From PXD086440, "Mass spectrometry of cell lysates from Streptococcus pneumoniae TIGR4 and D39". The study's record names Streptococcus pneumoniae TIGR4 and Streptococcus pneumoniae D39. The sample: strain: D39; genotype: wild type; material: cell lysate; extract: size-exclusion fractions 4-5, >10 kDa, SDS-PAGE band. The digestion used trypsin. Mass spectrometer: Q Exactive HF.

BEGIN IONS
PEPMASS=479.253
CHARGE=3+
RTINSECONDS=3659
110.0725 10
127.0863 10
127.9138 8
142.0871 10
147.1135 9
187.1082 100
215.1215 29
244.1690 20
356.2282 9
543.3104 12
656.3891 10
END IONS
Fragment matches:
187.1082	a2
244.1690	y2
543.3104	y5
110.0725	immonium H
656.3891	y6
147.1135	y1
Suggested sequence: DVEIADHLVEAPK (90%)
Modified residues: none
Molecular formula: C63H102N16O22
Share of listed intensity explained: 71%
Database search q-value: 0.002
Neutral mass: 1434.737 Da
Order not shown by the fragments: D1-H7, V9-A11